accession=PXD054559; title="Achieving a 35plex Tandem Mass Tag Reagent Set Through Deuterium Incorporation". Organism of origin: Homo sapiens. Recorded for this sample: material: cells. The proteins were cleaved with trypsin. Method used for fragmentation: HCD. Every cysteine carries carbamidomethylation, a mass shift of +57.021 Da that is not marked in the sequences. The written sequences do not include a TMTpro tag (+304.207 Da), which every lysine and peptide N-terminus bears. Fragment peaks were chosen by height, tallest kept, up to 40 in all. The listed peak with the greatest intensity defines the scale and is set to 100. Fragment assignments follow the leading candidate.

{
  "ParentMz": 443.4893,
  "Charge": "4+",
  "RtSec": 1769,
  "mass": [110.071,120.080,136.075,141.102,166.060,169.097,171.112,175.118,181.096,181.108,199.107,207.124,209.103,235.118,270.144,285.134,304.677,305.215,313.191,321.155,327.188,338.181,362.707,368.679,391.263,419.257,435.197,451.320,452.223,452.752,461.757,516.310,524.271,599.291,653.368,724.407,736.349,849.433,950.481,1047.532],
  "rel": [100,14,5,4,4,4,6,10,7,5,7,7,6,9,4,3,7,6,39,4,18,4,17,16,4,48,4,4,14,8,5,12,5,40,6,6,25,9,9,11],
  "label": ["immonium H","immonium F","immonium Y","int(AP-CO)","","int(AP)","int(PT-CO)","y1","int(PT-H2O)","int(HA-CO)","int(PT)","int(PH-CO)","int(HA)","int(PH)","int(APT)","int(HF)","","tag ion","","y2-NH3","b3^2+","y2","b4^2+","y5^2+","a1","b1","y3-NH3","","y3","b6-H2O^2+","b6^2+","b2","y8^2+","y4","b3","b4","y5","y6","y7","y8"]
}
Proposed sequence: NPHAPTIHFNYR
Confidence in the match: 99%
Theoretical neutral mass: 1769.9286 Da
Mass error: -0.3 ppm
Matched intensity: 90%
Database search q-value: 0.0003
From protein: Oxygen-dependent coproporphyrinogen-III oxidase, mitochondrial (CPOX, P36551)
Residues: 251-262
Species: Homo sapiens
Precursor neutral mass: 1769.928 Da
Order not fixed by the main ion series: none